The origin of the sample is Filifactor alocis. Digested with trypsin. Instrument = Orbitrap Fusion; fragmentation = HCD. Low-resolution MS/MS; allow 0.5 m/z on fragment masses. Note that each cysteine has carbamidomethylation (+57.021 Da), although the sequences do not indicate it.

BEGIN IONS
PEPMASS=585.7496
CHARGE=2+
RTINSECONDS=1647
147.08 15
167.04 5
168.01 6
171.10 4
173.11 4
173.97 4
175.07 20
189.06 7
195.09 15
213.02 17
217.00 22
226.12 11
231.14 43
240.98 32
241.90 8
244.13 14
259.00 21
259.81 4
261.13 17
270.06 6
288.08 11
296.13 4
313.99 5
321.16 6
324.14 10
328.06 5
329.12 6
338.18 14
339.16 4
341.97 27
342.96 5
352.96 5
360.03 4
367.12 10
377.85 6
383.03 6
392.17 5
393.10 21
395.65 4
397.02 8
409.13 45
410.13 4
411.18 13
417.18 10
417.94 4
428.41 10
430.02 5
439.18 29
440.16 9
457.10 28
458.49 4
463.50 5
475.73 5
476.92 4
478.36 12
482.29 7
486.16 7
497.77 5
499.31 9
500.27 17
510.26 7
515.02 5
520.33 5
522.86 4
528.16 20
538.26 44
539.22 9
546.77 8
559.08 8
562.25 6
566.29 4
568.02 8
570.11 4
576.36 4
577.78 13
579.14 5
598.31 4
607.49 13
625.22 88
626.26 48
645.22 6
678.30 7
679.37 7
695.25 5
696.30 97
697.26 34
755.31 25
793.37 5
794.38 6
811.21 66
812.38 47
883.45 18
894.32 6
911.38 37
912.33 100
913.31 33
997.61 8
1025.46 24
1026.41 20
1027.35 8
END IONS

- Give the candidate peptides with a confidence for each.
  EETDASEAYR
P(correct): 0.99
Also possible: nothing close

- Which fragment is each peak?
  y1 +R (175.07), y2 +Y (338.18), y3 +A (409.13), y4 +E (538.26), y5 +S (625.22), y6 +A (696.30), y7 +D (811.21), y8 +T (912.33), b2 +EE (259.00), b3 +T (360.03), y2-NH3 (321.16), y3-NH3 (392.17), y6-H2O (678.30), y7-H2O (793.37), y8-H2O (894.32), b2-H2O (240.98), b3-H2O (341.97), b4-H2O (457.10), b5-H2O (528.16), a2 (231.14), y3 M+1 (410.13), y4 M+1 (539.22), y5 M+1 (626.26), y6 M+1 (697.26), y8 M+1 (913.31)

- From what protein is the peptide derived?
  Type I restriction enzyme endonuclease subunit (hsdR, D6GQR3), residues 156 to 165.

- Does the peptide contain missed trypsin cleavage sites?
  No.

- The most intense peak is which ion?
  The ion y8 accounts for m/z 912.33: the last 8 residues (TDASEAYR), charge 1+.

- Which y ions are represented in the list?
  y1, y2, y3, y4, y5, y6, y7 and y8.